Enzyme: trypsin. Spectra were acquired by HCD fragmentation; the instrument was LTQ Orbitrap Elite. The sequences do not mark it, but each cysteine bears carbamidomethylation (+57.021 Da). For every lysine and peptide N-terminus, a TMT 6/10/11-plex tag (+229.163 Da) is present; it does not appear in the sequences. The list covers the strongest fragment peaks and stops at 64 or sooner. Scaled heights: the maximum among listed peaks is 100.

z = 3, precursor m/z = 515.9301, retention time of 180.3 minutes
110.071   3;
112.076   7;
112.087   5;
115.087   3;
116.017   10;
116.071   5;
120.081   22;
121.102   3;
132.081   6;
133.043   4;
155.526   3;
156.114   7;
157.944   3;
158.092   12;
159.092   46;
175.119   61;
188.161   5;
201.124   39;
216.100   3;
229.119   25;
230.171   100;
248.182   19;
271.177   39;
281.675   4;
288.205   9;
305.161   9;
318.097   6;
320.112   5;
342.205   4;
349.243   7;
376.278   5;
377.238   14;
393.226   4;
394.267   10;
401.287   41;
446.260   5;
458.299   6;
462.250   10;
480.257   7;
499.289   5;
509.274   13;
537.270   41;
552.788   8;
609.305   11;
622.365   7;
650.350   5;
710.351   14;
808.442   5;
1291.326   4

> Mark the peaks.
175.119 -> y1, 393.226 -> y3, 480.257 -> y4, 609.305 -> y5, 710.351 -> y6, 377.238 -> b1, 537.270 -> b2, 650.350 -> b3, 158.092 -> y1-NH3, 305.161 -> y2-NH3, 462.250 -> y4-H2O, 349.243 -> a1, 509.274 -> a2, 622.365 -> a3, 112.087 -> R-NH3 immonium, 120.081 -> F immonium, 133.043 -> C(cam) immonium, 159.092 -> W immonium, 230.171 -> cleaved tag

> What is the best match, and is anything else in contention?
FCIWTESAFR
Reliability: confident

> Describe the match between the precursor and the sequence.
The mass error is +2.3 ppm, as the calculated m/z is 515.9289.